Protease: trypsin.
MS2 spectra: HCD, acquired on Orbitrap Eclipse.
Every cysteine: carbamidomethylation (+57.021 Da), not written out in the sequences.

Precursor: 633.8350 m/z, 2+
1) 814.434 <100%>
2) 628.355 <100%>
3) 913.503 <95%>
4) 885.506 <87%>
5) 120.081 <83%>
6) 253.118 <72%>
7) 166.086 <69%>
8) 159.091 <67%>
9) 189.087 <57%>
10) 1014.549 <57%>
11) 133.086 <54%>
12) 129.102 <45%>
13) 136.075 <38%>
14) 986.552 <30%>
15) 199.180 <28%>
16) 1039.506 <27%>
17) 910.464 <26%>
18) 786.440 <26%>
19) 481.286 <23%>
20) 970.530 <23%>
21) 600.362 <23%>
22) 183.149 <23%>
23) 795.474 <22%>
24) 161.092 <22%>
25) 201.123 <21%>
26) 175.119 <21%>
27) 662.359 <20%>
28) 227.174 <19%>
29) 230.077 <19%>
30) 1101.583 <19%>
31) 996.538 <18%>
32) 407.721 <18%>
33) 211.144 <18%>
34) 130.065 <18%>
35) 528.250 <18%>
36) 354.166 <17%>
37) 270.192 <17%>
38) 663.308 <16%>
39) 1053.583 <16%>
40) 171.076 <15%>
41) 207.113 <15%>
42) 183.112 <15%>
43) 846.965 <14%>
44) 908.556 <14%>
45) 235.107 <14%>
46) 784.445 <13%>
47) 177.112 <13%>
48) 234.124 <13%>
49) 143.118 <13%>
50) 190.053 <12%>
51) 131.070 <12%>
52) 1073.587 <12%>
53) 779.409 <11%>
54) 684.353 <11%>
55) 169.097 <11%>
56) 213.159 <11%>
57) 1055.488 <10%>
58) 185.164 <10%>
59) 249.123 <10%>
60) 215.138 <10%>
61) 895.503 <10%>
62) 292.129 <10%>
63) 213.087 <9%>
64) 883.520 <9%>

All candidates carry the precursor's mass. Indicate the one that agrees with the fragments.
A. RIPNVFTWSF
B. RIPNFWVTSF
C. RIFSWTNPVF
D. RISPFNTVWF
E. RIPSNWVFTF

B fits best. Matched b and y ion counts: 6 for A, 11 for B, 3 for C, 3 for D and 3 for E.

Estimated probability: 0.99
Ion assignments: y_1 +F 166.086; y_2 +S 253.118; y_3 +T 354.166; b_2 +RI 270.192; b_4 +PN 481.286; b_5 +F 628.355; b_6 +W 814.434; b_6++ 407.721; b_7 +V 913.503; b_8 +T 1014.549; b_9 +S 1101.583; y_2-H2O 235.107; b_8-H2O 996.538; a_5 600.362; a_6 786.440; a_7 885.506; a_8 986.552; a_9 1073.587; TS-CO internal 161.092; TS-H2O internal 171.076; VT-H2O internal 183.112; IP-CO internal 183.149; TS internal 189.087; VT internal 201.123; IP internal 211.144; F immonium 120.081; W immonium 159.091